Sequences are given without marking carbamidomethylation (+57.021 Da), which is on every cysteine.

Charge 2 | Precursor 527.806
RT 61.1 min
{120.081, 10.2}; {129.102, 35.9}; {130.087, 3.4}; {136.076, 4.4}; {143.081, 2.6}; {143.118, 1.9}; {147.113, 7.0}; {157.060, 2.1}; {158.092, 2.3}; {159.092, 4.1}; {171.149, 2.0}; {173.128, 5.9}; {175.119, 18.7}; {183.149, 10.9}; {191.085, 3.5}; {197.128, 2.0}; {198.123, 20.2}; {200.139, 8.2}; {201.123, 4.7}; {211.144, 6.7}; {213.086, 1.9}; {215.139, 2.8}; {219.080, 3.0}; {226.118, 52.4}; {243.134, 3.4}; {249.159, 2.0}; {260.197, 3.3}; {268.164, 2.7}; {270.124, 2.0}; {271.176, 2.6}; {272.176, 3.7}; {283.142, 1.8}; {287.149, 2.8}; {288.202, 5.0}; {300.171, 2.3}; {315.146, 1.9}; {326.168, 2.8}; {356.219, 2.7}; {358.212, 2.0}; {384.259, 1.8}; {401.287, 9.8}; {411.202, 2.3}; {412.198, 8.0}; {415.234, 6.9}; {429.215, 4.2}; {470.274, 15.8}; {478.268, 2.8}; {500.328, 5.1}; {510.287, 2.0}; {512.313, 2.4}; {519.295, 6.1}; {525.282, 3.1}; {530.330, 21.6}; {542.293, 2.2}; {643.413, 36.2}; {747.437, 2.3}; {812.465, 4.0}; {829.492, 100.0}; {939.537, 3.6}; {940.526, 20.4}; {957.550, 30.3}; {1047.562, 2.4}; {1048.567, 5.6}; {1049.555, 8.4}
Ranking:
#1 PQWIELIR | 0.99
Modified residues: none; Molecular formula: C50H79N13O12; Theoretical neutral mass: 1053.5971 Da; Cleavages seen: 7 of 7; Precursor neutral mass: 1053.597 Da; Cleavage: one end was not made by the enzyme; Stretches of unproven order: none
Labelled peaks: 829.492: y6, 226.118: b2, 643.413: y5, 957.550: y7, 530.330: y4, 940.526: y7-NH3, 198.123: a2, 175.119: y1, 470.274: y7-H2O²⁺, 401.287: y3, 412.198: b3, 519.295: prec-NH3²⁺, 288.202: y2, 429.215: int. WIE, 159.092: immonium W, 812.465: y6-NH3, 272.176: int. WI-CO, 939.537: y7-H2O, 243.134: int. IE, 525.282: b4, 215.139: int. IE-CO, 287.149: int. QW-CO, 356.219: int. IEL, 271.176: y2-NH3, 411.202: int. WIE-H2O, 158.092: y1-NH3, 300.171: int. WI, 542.293: int. WIEL, 315.146: int. QW, 384.259: y3-NH3

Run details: Sample conditions: organism: Metallosphaera javensis and Candidatus Micrarchaeota ARM-1; material: whole cells; treatment: co-culture with symbiont ARM-1. Digestion: trypsin. The instrument was Orbitrap Exploris 480, and the fragmentation method was HCD.